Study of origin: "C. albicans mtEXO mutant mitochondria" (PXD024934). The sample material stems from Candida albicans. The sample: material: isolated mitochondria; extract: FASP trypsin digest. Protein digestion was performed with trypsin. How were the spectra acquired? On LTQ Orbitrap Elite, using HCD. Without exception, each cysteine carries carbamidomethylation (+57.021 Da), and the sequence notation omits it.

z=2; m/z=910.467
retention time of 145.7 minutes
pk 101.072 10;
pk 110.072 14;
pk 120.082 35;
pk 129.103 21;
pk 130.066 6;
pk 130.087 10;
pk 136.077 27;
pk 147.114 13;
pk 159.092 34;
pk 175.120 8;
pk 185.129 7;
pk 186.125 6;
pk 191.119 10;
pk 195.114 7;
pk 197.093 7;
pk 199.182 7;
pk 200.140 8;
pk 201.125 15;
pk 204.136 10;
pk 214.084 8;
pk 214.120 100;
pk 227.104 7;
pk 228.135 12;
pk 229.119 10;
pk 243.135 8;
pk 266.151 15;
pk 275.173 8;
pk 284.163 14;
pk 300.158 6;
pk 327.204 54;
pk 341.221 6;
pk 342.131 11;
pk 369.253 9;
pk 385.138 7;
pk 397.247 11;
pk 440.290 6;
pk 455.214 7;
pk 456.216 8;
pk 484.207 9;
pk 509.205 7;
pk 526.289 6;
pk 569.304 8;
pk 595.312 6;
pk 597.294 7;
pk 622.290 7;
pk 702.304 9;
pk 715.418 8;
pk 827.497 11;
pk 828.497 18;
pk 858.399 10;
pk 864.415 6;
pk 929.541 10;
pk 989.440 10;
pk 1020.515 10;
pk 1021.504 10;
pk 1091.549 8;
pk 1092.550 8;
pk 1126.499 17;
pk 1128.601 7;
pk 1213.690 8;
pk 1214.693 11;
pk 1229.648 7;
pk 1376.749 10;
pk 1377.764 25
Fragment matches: 147.114 -> y1 +K; 204.136 -> y2 +G; 275.173 -> y3 +A; 715.418 -> y8; 1128.601 -> y12; 1229.648 -> y13 +T; 129.103 -> y1-H2O; 130.087 -> y1-NH3; 186.125 -> y2-H2O; 191.119 -> a2; 101.072 -> Imm-Q; 120.082 -> Imm-F; 159.092 -> Imm-W
Interpretation: AFWDATGGLWAQGALAGK
Conf.: 85%
Other candidates: -
Molecular formula: C85H122N22O23
Calculated mass: 1818.9053 Da
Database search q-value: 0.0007
Protein: NAD(P)H quinone oxidoreductase PST3 (PST3, A0A1D8PT02)
Protein positions: 90-107
Measured neutral mass: 1818.919 Da